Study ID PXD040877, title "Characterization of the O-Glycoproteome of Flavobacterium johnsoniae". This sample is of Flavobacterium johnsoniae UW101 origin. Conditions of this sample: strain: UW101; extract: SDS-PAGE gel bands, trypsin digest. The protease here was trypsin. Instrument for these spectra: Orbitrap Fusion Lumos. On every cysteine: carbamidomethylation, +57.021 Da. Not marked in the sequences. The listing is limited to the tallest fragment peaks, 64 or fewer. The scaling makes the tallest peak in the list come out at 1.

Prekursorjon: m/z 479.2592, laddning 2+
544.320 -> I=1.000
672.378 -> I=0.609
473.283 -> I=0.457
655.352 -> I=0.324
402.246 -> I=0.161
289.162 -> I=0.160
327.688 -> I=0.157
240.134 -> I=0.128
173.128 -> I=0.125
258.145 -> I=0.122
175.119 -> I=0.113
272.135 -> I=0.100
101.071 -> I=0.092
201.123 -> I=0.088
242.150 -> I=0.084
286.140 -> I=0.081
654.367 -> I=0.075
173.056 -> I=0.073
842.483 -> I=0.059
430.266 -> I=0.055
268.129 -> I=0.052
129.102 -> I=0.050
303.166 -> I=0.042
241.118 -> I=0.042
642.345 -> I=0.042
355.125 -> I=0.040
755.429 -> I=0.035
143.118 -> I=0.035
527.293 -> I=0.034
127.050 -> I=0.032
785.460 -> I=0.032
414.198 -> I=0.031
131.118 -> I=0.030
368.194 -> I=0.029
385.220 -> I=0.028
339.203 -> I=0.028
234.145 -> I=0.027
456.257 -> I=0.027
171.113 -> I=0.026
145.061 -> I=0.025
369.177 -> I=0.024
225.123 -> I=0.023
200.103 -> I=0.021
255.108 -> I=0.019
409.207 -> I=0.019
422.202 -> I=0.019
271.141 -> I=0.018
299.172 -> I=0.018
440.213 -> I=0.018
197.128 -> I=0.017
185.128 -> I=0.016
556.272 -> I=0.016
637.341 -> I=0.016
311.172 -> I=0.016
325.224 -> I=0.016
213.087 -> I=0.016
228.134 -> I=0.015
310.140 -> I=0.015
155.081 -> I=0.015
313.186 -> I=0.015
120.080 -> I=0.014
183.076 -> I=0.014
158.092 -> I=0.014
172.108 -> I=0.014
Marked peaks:
mz,ion
175.119,y1
289.162,y2
402.246,y3
473.283,y4
544.320,y5
672.378,y6
785.460,y7
842.483,y8
173.056,b2
286.140,b3
414.198,b4
556.272,b6
158.092,y1-NH3
272.135,y2-NH3
385.220,y3-NH3
456.257,y4-NH3
527.293,y5-NH3
655.352,y6-NH3
268.129,b3-H2O
145.061,a2
258.145,a3
143.118,internal-GL-CO
171.113,internal-GL
172.108,internal-QA-CO
185.128,internal-AI
200.103,internal-QA
228.134,internal-IN
242.150,internal-LQ
271.141,internal-QAA
299.172,internal-GLQ
313.186,internal-LQA
101.071,imm Q
Candidate: N(deam)GLQAAINR
Chance of being right: 99%
Monoisotopic mass: 956.5039 Da; Explained intensity: 75%; Backbone bonds with an ion: 8 of 8; Taxon: Flavobacterium johnsoniae; Observed mass: 956.504 Da; Order not fixed by the main ion series: none